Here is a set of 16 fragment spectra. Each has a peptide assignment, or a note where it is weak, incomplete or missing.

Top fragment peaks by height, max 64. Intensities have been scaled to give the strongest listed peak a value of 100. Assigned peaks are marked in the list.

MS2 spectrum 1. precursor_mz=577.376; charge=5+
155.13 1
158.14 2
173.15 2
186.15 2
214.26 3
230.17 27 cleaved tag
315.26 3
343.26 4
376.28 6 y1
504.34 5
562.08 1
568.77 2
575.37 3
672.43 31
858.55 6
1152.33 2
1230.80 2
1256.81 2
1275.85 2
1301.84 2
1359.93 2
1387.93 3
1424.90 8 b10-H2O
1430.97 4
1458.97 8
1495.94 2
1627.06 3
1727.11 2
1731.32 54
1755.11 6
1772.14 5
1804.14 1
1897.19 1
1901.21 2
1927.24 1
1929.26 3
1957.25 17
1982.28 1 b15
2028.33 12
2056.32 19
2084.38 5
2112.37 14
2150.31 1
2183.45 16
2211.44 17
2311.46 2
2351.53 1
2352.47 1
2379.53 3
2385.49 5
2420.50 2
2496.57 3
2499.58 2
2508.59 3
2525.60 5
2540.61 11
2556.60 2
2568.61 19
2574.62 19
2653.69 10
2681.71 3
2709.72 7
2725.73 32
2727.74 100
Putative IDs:
1) [TMT6plex]-TPGK[TMT6plex]TSLVSLLLLLSLEAIVK[TMT6plex]: 0.50

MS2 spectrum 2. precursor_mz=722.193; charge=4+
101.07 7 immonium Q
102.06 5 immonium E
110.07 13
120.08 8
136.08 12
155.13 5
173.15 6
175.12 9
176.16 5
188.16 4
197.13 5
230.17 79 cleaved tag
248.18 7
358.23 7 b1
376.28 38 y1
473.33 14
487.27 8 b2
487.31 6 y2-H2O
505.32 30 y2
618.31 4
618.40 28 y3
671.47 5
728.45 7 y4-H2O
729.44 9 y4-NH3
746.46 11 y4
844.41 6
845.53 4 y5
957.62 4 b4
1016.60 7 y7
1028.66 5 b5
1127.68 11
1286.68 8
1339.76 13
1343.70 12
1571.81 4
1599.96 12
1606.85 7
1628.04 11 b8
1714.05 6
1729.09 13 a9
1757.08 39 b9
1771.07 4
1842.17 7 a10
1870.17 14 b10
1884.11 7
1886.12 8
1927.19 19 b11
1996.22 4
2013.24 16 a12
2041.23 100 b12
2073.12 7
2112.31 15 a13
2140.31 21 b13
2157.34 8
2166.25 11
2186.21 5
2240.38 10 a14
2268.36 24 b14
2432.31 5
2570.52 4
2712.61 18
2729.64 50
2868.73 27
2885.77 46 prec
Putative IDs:
1) [TMT6plex]-QEIK[TMT6plex]ALK[TMT6plex]EEIGNVQLEK[TMT6plex]: 0.99
PTMs: a TMT 6/10/11-plex tag on the N-terminus, a TMT 6/10/11-plex tag on K4, a TMT 6/10/11-plex tag on K7 and a TMT 6/10/11-plex tag on K17; Protein: Kinectin (KTN1, Q86UP2); Position in protein: 836-852

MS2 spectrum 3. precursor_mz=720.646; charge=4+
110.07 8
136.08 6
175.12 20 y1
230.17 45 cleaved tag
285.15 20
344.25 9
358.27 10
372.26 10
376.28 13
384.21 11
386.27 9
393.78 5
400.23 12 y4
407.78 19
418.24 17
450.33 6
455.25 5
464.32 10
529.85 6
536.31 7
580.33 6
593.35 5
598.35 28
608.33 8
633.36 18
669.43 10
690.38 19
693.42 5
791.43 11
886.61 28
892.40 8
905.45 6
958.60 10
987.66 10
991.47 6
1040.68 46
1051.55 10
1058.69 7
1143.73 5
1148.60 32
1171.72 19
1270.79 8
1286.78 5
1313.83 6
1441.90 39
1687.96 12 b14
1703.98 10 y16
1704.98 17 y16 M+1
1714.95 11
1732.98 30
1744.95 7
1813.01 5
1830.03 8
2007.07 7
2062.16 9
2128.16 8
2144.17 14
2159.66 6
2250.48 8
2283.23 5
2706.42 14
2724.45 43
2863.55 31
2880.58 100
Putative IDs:
1) [TMT6plex]-GPAGPNGIPGEK[TMT6plex]GPAGERGAPGPAGPR: 0.40

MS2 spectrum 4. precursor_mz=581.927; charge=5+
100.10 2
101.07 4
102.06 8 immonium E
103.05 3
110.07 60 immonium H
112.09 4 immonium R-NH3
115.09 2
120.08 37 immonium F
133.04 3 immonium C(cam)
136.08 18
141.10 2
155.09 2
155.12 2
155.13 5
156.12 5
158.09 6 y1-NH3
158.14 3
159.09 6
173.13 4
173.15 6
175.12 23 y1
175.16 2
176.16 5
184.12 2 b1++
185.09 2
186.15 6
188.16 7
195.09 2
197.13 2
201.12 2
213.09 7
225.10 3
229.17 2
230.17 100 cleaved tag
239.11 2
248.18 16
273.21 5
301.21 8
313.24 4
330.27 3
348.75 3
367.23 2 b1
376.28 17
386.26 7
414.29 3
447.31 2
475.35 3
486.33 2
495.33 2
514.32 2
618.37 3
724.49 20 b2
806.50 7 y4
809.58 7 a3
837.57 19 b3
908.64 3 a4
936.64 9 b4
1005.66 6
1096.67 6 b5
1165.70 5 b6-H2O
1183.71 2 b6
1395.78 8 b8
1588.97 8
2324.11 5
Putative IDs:
1) [TMT6plex]-HK[TMT6plex]LVC[Carbamidomethyl]SPDFESLLDHK[TMT6plex]HR: 0.95
PTMs: a TMT 6/10/11-plex tag on the N-terminus, a TMT 6/10/11-plex tag on K2, carbamidomethylation on C5 and a TMT 6/10/11-plex tag on K16; Protein: DNA-directed RNA polymerase III subunit RPC4 (POLR3D, P05423); Position in protein: 381-398

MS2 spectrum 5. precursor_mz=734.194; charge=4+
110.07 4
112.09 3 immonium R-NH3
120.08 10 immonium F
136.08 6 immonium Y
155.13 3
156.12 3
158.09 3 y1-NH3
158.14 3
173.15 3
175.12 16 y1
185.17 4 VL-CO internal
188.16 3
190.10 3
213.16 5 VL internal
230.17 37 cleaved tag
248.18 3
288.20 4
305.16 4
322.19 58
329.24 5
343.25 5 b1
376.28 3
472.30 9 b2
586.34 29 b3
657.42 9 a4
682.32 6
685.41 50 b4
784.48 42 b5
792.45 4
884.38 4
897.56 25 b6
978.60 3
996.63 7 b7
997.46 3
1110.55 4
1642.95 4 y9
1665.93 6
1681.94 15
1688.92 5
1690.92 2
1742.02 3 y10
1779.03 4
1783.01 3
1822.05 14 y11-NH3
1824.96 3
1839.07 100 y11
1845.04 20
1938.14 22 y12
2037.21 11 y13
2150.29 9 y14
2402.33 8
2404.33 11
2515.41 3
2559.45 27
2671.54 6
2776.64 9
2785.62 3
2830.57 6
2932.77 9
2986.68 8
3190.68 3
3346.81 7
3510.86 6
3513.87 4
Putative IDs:
1) [TMT6plex]-IENVVLVVPVK[TMT6plex]TK[TMT6plex]YNFNNR: 0.99
PTMs: a TMT 6/10/11-plex tag on the N-terminus, a TMT 6/10/11-plex tag on K11 and a TMT 6/10/11-plex tag on K13; Protein: Xaa-Pro aminopeptidase 1 (XPNPEP1, Q9NQW7); Position in protein: 536-554

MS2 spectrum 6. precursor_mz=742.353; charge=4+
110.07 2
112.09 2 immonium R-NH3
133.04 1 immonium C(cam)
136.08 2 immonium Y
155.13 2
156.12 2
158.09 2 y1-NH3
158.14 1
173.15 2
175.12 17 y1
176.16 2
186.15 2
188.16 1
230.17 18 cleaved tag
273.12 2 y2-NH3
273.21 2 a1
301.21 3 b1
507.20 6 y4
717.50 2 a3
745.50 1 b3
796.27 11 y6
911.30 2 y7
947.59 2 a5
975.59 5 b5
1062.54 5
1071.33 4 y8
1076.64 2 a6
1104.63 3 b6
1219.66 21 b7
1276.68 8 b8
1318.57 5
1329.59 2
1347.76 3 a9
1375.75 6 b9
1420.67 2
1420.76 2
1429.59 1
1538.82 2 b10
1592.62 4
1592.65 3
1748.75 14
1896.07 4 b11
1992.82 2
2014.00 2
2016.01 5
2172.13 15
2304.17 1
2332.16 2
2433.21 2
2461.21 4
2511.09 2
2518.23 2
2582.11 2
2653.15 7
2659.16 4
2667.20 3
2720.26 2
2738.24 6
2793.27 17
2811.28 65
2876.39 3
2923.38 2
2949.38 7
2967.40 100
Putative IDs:
1) [TMT6plex]-ASK[TMT6plex]TEEDGVYK[TMT6plex]C[Carbamidomethyl]DC[Carbamidomethyl]EGC[Carbamidomethyl]DR: 0.99
PTMs: a TMT 6/10/11-plex tag on the N-terminus, a TMT 6/10/11-plex tag on K3, a TMT 6/10/11-plex tag on K11, carbamidomethylation on C12, carbamidomethylation on C14 and carbamidomethylation on C17; Protein: Zinc finger protein 292 (ZNF292, O60281); Position in protein: 2247-2265

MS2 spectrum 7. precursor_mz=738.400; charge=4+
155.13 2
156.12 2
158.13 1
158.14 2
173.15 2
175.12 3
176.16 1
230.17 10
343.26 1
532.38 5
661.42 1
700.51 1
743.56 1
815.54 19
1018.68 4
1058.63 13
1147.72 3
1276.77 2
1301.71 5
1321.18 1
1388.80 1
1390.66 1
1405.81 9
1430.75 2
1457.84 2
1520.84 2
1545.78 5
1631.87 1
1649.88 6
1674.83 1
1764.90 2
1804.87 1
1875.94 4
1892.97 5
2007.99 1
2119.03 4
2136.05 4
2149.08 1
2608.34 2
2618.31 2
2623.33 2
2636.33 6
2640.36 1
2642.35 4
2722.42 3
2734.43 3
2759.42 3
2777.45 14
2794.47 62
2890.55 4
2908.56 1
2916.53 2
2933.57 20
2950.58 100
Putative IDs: unidentified

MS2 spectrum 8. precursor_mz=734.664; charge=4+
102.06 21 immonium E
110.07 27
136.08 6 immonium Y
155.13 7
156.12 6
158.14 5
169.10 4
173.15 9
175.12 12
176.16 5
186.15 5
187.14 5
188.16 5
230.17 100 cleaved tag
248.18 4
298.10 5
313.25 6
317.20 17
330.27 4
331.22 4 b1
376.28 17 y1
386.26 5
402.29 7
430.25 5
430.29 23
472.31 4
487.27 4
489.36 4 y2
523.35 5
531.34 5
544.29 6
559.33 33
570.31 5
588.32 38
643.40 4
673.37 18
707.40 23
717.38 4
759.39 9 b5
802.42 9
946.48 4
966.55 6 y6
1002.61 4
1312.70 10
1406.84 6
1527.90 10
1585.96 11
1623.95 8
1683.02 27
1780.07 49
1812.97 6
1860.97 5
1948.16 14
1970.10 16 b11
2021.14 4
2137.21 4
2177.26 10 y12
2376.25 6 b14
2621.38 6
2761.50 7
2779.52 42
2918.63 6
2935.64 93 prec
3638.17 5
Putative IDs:
1) [TMT6plex]-TQANDYFK[TMT6plex]AK[TMT6plex]DYENAIK[TMT6plex]: 0.85
PTMs: a TMT 6/10/11-plex tag on the N-terminus, a TMT 6/10/11-plex tag on K8, a TMT 6/10/11-plex tag on K10 and a TMT 6/10/11-plex tag on K17; Protein: Serine/threonine-protein phosphatase 5 (PPP5C, P53041); Position in protein: 33-49

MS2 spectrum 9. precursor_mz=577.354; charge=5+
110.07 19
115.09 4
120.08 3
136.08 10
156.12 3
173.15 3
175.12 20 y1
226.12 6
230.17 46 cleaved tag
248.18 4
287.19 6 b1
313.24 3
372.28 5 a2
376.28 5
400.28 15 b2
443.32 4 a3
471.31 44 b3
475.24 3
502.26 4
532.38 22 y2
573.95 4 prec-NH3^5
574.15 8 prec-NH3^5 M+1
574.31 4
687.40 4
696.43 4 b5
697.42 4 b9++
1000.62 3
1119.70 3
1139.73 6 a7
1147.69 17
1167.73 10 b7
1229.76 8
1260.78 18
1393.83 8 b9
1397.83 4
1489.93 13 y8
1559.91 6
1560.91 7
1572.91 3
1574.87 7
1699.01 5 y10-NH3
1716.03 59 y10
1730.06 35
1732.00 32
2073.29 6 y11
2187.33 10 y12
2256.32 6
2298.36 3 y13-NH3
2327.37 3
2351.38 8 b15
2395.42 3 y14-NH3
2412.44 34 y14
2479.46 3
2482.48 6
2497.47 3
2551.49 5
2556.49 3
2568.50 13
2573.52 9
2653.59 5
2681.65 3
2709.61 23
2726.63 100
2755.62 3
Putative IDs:
1) [TMT6plex]-GLAPQNK[TMT6plex]PELQK[TMT6plex]VMEK[TMT6plex]R: 0.98
PTMs: a TMT 6/10/11-plex tag on the N-terminus, a TMT 6/10/11-plex tag on K7, a TMT 6/10/11-plex tag on K12 and a TMT 6/10/11-plex tag on K16; Protein: Protein FAM107B (FAM107B, Q9H098); Position in protein: 44-60

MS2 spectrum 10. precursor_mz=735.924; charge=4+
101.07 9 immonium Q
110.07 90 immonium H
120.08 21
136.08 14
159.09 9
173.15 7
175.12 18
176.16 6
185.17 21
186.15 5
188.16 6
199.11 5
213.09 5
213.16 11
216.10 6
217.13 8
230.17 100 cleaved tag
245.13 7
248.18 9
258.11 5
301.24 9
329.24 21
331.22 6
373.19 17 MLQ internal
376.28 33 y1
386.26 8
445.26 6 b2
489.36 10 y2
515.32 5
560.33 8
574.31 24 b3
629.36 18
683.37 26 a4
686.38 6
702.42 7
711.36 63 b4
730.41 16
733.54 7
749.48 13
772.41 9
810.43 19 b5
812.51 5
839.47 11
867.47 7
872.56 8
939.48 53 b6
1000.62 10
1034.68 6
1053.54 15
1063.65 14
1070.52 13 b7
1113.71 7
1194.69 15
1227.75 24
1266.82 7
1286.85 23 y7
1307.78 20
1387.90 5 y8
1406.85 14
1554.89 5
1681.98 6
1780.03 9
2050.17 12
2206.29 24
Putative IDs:
1) [TMT6plex]-SQEHVEMLQEITPTLK[TMT6plex]ELK[TMT6plex]: 0.98
PTMs: a TMT 6/10/11-plex tag on the N-terminus, a TMT 6/10/11-plex tag on K16 and a TMT 6/10/11-plex tag on K19; Protein: Serine/threonine-protein kinase SMG1 (SMG1, Q96Q15); Position in protein: 3482-3500

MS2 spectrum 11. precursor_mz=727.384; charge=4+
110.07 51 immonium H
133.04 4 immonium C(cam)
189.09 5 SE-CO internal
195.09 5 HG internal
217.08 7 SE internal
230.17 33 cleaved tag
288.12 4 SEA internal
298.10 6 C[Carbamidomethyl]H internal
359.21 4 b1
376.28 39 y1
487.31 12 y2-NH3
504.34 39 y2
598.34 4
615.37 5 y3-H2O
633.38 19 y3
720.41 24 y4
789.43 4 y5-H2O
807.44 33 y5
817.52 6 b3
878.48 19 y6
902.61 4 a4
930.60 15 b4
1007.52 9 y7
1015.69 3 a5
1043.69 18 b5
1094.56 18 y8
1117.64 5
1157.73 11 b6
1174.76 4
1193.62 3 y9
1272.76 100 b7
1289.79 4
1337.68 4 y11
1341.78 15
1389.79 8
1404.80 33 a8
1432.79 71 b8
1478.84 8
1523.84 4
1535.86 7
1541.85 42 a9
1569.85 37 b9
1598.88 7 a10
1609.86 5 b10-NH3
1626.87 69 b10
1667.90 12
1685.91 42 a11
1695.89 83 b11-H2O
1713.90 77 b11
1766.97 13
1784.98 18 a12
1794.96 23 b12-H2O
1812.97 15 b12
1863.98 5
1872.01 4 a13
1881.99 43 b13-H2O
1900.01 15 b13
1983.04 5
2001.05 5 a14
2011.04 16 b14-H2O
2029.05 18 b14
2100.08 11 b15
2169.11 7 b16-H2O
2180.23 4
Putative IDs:
1) [TMT6plex]-ETK[TMT6plex]LINDC[Carbamidomethyl]HGSVSEASSEQK[TMT6plex]: 0.99
PTMs: a TMT 6/10/11-plex tag on the N-terminus, a TMT 6/10/11-plex tag on K3, carbamidomethylation on C8 and a TMT 6/10/11-plex tag on K20; Protein: Lipopolysaccharide-responsive and beige-like anchor protein (LRBA, P50851); Position in protein: 1221-1240

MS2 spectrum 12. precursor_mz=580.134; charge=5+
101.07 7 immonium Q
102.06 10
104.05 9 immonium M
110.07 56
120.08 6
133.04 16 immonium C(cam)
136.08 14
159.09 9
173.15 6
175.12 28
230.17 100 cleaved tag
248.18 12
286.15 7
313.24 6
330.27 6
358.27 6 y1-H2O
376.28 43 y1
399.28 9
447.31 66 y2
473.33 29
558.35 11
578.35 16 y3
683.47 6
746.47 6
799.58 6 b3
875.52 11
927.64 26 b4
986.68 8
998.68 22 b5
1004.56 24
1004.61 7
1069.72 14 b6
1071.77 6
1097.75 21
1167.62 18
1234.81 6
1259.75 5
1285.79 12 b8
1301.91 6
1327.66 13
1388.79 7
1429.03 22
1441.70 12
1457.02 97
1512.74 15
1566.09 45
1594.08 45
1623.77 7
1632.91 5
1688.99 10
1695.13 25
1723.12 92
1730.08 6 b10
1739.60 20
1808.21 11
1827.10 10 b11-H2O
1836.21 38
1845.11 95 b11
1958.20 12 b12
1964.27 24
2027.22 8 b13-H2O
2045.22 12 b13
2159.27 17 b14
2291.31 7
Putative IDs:
1) [TMT6plex]-VK[TMT6plex]IQAATDSK[TMT6plex]DISNC[Carbamidomethyl]MAK[TMT6plex]: 0.99
PTMs: a TMT 6/10/11-plex tag on the N-terminus, a TMT 6/10/11-plex tag on K2, a TMT 6/10/11-plex tag on K10, carbamidomethylation on C15 and a TMT 6/10/11-plex tag on K18; Protein: Cell surface hyaluronidase CEMIP2 (CEMIP2, Q9UHN6); Position in protein: 1152-1169

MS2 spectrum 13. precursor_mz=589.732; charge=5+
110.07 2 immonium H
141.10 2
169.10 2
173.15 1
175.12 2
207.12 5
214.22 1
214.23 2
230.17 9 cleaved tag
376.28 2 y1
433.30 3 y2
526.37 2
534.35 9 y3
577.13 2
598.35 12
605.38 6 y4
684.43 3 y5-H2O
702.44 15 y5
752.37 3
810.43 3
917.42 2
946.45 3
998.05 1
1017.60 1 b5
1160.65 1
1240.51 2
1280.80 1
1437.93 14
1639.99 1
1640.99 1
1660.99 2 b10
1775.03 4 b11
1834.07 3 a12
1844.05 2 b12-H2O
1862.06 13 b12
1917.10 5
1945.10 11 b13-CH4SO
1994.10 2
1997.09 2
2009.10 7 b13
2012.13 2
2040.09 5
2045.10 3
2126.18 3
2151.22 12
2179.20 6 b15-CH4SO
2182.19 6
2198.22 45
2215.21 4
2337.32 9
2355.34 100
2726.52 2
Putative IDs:
1) [TMT6plex]-AETEK[TMT6plex]AGK[TMT6plex]TGNSM[Oxidation]PHPATGK[TMT6plex]: 0.99
PTMs: a TMT 6/10/11-plex tag on the N-terminus, a TMT 6/10/11-plex tag on K5, a TMT 6/10/11-plex tag on K8, oxidation on M13 and a TMT 6/10/11-plex tag on K20; Protein: Treacle protein (TCOF1, Q13428); Position in protein: 127-146

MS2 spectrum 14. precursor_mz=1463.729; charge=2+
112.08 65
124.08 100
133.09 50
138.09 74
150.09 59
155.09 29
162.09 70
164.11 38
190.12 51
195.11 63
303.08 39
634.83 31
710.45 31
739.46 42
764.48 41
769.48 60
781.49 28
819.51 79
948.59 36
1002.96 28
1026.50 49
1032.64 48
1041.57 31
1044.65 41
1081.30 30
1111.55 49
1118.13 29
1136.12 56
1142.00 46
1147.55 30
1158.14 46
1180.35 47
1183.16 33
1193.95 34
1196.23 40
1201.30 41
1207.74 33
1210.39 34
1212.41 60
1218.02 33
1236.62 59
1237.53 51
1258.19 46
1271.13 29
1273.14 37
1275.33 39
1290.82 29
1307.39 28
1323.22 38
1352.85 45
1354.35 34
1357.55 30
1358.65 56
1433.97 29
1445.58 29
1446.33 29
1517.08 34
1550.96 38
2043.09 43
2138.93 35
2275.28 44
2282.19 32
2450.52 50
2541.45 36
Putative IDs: no reliable match

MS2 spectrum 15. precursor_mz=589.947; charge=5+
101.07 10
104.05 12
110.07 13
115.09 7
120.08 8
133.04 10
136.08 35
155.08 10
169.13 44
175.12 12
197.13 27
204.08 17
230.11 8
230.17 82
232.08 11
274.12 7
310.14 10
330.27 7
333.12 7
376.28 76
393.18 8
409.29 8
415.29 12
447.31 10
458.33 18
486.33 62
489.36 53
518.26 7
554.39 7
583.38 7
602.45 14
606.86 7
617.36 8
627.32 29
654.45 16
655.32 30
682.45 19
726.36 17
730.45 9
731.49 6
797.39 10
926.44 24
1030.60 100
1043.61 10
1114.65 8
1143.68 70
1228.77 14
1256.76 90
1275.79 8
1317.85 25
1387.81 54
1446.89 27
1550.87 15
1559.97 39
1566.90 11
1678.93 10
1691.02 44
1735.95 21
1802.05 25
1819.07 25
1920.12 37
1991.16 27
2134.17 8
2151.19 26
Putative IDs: no reliable match

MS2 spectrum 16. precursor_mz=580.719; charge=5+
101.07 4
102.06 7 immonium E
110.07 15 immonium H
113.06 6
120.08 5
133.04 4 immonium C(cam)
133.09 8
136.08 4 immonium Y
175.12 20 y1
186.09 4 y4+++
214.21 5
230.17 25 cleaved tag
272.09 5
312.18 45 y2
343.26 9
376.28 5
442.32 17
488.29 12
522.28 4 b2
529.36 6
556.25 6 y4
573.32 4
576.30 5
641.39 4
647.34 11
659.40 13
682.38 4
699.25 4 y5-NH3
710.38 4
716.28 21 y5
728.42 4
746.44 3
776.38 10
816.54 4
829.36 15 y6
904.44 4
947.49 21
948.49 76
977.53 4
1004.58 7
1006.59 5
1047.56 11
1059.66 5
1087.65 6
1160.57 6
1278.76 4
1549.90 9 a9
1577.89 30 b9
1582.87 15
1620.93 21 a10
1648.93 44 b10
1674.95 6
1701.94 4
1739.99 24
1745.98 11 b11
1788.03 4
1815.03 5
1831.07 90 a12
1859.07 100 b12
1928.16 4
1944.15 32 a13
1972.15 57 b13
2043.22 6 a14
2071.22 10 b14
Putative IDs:
1) [TMT6plex]-YELMRPSNK[TMT6plex]APLLVLC[Carbamidomethyl]EDHR: 0.98
PTMs: a TMT 6/10/11-plex tag on the N-terminus, a TMT 6/10/11-plex tag on K9 and carbamidomethylation on C16; Protein: Histone-lysine N-methyltransferase EHMT1 (EHMT1, Q9H9B1); Position in protein: 560-579

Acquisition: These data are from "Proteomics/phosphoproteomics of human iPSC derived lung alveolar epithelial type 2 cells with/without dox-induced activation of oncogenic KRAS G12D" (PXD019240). The sample originates from Homo sapiens. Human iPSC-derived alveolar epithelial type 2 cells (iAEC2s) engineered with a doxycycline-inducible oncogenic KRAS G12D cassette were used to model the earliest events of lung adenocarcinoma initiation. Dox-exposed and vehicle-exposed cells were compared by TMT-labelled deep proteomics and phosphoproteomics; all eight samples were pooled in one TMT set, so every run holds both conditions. Enzymatic digestion was performed using trypsin. What were the spectra measured on? Q Exactive HF-X. The software merged each recognised isotope cluster into one peak at charge 1.